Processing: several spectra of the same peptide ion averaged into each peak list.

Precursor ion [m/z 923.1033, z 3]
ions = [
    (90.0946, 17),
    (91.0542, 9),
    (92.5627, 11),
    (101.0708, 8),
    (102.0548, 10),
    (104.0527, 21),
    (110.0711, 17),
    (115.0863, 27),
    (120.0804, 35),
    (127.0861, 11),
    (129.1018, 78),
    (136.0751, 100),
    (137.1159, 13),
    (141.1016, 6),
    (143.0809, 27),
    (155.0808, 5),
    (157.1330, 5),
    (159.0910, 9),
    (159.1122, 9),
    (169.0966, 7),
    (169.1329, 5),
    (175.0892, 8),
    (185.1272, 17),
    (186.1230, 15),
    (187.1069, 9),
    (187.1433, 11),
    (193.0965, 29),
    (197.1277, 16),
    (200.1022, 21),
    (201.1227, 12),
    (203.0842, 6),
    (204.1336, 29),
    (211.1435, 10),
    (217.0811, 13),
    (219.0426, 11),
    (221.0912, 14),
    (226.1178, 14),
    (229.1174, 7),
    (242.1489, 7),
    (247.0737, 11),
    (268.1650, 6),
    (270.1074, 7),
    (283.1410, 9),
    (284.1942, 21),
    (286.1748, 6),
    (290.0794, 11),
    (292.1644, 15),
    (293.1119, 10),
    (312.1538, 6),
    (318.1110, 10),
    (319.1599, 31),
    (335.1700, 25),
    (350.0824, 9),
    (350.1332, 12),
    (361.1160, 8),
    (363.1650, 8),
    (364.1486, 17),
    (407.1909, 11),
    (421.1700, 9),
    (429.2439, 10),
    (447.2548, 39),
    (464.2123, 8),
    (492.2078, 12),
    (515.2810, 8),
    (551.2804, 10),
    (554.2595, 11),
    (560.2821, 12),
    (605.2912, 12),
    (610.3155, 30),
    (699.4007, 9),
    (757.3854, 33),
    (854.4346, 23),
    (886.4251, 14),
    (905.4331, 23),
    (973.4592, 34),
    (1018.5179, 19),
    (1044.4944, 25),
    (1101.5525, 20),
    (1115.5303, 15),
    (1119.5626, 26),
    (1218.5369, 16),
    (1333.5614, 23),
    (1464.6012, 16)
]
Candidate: AAGYELGKDITLAMDCAASEFYKDGK
Match probability: 99%
Elemental formula: C121H187N29O41S2; Explained intensity: 80%; Cleavages seen: 20 of 25; Source protein: Enolase (eno, P0A6P9); Residues: 232-257; Order taken from the database: G7-D9, L12-A13, G25-K26
Peak assignments:
- imm E, 102.0548
- imm M, 104.0527
- a2, 115.0863
- imm F, 120.0804
- y1-H2O, 129.1018
- imm Y, 136.0751
- b2, 143.0809
- internal-LA-CO, 157.1330
- internal-AM-CO, 175.0892
- internal-LA, 185.1272
- y2-H2O, 186.1230
- y2-NH3, 187.1069
- internal-GY-CO, 193.0965
- b3, 200.1022
- internal-DI-CO, 201.1227
- internal-AM, 203.0842
- y2, 204.1336
- internal-SE, 217.0811
- internal-DC, 219.0426
- internal-GY, 221.0912
- internal-DI, 229.1174
- internal-MD, 247.0737
- internal-TLA-H2O, 268.1650
- internal-TLA, 286.1748
- internal-DCA, 290.0794
- internal-YK, 292.1644
- internal-YE, 293.1119
- internal-AMD, 318.1110
- y3, 319.1599
- a4, 335.1700
- internal-MDC, 350.0824
- internal-GYE, 350.1332
- internal-DCAA, 361.1160
- b4, 363.1650
- internal-SEF, 364.1486
- internal-YKD, 407.1909
- internal-AGYE, 421.1700
- y4-H2O, 429.2439
- y4, 447.2548
- a5, 464.2123
- b5, 492.2078
- b11-H2O²⁺, 551.2804
- internal-FYKD, 554.2595
- b11²⁺, 560.2821
- b6, 605.2912
- y5, 610.3155
- y6, 757.3854
- y7, 886.4251
- b9, 905.4331
- y8, 973.4592
- b10, 1018.5179
- y9, 1044.4944
- b11-H2O, 1101.5525
- y10, 1115.5303
- b11, 1119.5626
- y11, 1218.5369
- y12, 1333.5614
- y13, 1464.6012

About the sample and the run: The material is from Escherichia coli. Peptides were fragmented with HCD.